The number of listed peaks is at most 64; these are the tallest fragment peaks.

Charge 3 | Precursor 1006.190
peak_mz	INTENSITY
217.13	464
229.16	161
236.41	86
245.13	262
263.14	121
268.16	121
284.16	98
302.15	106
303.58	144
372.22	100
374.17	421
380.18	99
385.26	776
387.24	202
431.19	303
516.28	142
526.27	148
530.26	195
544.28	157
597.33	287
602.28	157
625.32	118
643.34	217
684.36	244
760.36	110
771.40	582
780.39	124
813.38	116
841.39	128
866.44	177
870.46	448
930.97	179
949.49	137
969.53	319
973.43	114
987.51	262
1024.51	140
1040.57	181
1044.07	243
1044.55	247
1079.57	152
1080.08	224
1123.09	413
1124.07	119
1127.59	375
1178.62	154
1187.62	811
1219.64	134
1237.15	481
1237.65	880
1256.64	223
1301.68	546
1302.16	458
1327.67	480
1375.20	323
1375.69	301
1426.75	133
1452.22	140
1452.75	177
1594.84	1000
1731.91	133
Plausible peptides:
  IGPFEVESALIEHPAVAESAVVSSPDPIR (confident, 99%)
PTMs: none; Explained intensity: 79%; Cleavages seen: 24 of 28; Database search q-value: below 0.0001; Source protein: medium-chain acyl-CoA ligase (ACSM3, F1MES1); Position in protein: 488-516; Protein's organism: Bos taurus; Residues the ladder does not order: P14-A15, P25-D26, P27-R29
Fragment assignments: 385.26 = y3+, 597.33 = y5+, 684.36 = y6+, 771.40 = y7+, 870.46 = y8+, 969.53 = y9+, 1040.57 = y10+, 1127.59 = y11+, 1256.64 = y12+, 1327.67 = y13+, 1426.75 = y14+, 1594.84 = y16+, 1731.91 = y17+, 866.44 = y17++, 930.97 = y18++, 987.51 = y19++, 1044.07 = y20++, 1079.57 = y21++, 1123.09 = y22++, 1187.62 = y23++, 1237.15 = y24++, 1301.68 = y25++, 1375.20 = y26++, 949.49 = y27+++, 1452.22 = y28++, 268.16 = b3+, 544.28 = b5+, 643.34 = b6+, 1024.51 = b20++, 1178.62 = y23-H2O++, 526.27 = b5-H2O+, 625.32 = b6-H2O+, 841.39 = b8-H2O+, 217.13 = int. PF-CO, 245.13 = int. PF, 302.15 = int. GPF, 374.17 = int. PFE, 431.19 = int. GPFE, 602.28 = int. PFEVE, 1237.65 = y24++ isotope

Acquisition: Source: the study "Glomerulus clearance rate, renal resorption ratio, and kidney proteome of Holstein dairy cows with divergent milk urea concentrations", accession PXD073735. The sample under study is from Bos taurus. Experimental condition: strain: German Holstein; material: kidney cortex and medulla; medium: total mixed ration, 15% crude protein. Digestion was done with trypsin. MS used: Q Exactive HF.